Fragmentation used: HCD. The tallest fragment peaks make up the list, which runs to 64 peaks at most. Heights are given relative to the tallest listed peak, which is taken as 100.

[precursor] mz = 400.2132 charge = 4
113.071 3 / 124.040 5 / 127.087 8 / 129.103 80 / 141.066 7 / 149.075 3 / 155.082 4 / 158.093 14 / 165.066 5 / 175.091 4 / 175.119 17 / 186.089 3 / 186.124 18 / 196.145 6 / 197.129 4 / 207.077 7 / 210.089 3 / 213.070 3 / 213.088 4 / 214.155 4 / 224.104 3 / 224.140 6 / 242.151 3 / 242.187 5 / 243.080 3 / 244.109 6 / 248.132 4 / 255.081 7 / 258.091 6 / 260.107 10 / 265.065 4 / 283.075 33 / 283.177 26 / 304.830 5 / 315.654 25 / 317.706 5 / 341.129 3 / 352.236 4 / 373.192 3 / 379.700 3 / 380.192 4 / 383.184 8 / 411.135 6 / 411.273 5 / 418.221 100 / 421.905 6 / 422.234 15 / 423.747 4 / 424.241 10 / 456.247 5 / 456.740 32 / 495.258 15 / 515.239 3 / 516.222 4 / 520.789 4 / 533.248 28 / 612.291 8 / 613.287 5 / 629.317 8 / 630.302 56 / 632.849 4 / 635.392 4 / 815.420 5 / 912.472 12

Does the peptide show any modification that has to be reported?
Yes. Reportable: deamidation on N11.

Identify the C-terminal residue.
Arginine, written R.

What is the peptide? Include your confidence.
NAMQLKPGKPN(+0.98)GWR, probability 0.99

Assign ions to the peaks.
175.119 y1 | 418.221 y3 | 533.248 y4 | 630.302 y5 | 315.654 y5++ | 379.700 y6++ | 815.420 y7 | 912.472 y8 | 456.740 y8++ | 304.830 y8+++ | 520.789 y9++ | 186.089 b2 | 515.239 y4-H2O | 516.222 y4-NH3 | 632.849 y11-NH3++ | 158.093 a2 | 127.087 PG-CO internal | 155.082 PG internal | 186.124 GK internal | 213.088 PN(+0.98) internal | 214.155 QL-CO internal | 242.151 QL internal | 242.187 LK internal | 244.109 GW internal | 260.107 MQ internal | 283.177 KPG internal | 373.192 MQL internal | 411.273 KPGK internal | 495.258 PGKPN(+0.98) internal

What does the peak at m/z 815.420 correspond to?
The peak at m/z 815.420 is the ion y7, which here means the last 7 residues (GKPNGWR), charge 1+.

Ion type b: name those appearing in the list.
b2.

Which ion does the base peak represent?
The ion y3 gives the peak at m/z 418.221; it corresponds to the last 3 residues (GWR), charge 1+.

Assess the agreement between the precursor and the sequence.
The error is +2.6 ppm relative to the theoretical m/z of 400.2121.